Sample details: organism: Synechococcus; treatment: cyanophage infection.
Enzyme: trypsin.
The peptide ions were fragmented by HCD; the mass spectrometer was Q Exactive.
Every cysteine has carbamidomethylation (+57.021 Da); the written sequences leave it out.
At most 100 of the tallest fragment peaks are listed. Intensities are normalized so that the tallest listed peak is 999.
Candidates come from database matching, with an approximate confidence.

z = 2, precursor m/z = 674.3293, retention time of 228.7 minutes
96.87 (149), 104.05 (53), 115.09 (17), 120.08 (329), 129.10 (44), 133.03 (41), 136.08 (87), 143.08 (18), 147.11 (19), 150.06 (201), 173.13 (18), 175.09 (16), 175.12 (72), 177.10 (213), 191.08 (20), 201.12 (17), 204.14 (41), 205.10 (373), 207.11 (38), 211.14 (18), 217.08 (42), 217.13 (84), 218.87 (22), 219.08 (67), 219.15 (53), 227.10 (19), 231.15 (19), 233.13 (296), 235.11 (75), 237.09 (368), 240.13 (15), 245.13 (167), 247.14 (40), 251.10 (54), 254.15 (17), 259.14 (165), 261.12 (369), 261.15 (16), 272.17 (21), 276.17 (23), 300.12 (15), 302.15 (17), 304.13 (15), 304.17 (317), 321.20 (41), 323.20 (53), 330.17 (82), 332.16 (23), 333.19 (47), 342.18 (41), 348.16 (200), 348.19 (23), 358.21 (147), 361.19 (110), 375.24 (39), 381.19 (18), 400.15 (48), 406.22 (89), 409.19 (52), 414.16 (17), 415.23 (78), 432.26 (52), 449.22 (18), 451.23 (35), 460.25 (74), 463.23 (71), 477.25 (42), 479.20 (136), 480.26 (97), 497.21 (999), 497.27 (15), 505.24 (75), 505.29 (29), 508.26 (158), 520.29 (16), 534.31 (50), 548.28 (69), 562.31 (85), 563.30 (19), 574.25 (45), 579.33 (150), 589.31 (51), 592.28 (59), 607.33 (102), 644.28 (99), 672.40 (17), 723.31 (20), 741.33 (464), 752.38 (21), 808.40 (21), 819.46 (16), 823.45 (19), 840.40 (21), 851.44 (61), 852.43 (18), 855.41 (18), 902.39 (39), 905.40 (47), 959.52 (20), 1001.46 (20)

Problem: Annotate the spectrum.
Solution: [(150.06, "y1 +M"), (237.09, "y2 +S"), (400.15, "y3 +Y"), (497.21, "y4 +P"), (644.28, "y5 +F"), (741.33, "y6 +P"), (840.40, "y7 +V"), (205.10, "b2 +GF"), (304.17, "b3 +V"), (451.23, "b4 +F"), (508.26, "b5 +G"), (607.33, "b6 +V"), (851.44, "b8 +PF"), (219.08, "y2-H2O"), (479.20, "y4-H2O"), (723.31, "y6-H2O"), (589.31, "b6-H2O"), (177.10, "a2"), (276.17, "a3"), (480.26, "a5"), (579.33, "a6"), (823.45, "a8"), (217.13, "int. PF-CO"), (219.15, "int. FV-CO"), (233.13, "int. PY-CO"), (245.13, "int. PF"), (247.14, "int. FV"), (251.10, "int. YS"), (254.15, "int. GVP"), (261.12, "int. PY"), (342.18, "int. PFP"), (348.16, "int. PYS"), (505.24, "int. PFPY"), (592.28, "int. PFPYS"), (104.05, "immonium M"), (120.08, "immonium F"), (136.08, "immonium Y")]

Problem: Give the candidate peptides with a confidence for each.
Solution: GFVFGVPFPYSM
Confidence in the match: 0.99
Not ruled out: -

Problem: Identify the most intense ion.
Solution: m/z 497.21: y4, the last 4 residues (PYSM), charge 1+.

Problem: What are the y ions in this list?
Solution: y1, y2, y3, y4, y5, y6 and y7.

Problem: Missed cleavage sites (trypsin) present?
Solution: No site was missed.

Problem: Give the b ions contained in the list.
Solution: b2, b3, b4, b5, b6 and b8.